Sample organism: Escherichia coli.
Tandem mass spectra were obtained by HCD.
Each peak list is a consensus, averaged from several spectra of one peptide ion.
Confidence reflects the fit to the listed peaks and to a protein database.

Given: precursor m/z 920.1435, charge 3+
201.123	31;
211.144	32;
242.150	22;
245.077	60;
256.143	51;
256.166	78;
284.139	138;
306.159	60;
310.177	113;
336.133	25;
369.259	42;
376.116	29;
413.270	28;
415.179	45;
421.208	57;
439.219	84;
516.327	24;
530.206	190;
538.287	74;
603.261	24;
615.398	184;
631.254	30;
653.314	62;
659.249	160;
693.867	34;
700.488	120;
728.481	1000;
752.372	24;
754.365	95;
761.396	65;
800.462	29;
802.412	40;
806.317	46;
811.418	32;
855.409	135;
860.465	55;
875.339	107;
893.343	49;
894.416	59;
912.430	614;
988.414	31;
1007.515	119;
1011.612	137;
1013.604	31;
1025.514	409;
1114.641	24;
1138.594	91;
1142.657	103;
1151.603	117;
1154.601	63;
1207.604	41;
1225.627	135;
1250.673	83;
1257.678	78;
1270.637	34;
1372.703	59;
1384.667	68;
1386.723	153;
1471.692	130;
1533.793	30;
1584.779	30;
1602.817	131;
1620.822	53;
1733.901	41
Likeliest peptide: RIVFVIPWMDEFSIIGTTDVEYK (near certain)
Monoisotopic mass: 2757.4088 Da; Intensity explained: 80%; Organism: Escherichia coli; Order not shown by the fragments: R1-V3, Y22-K23
Assignments: 728.481 (b6), 912.430 (y8), 1025.514 (y9), 530.206 (internal PWMD), 615.398 (b5), 659.249 (internal PWMDE), 1386.723 (b11), 284.139 (internal PW), 1011.612 (b8), 855.409 (y7), 1225.627 (y11), 1602.817 (b13-H2O), 700.488 (a6), 1151.603 (b20-H2O²⁺), 310.177 (y2), 1142.657 (b9), 754.365 (y6), 1138.594 (y10), 439.219 (y3), 1257.678 (b10), 538.287 (y4), 653.314 (y5), 245.077 (internal DE), 894.416 (y8-H2O), 1372.703 (y12), 421.208 (y3-H2O), 1620.822 (b13), 256.143 (internal PW-CO), 806.317 (internal PWMDEF), 415.179 (internal PWM), 369.259 (b3), 1733.901 (b14), 693.867 (b11²⁺), 211.144 (internal IP), 201.123 (internal SI), 1533.793 (b12), 376.116 (internal MDE), 413.270 (b7²⁺), 516.327 (b4)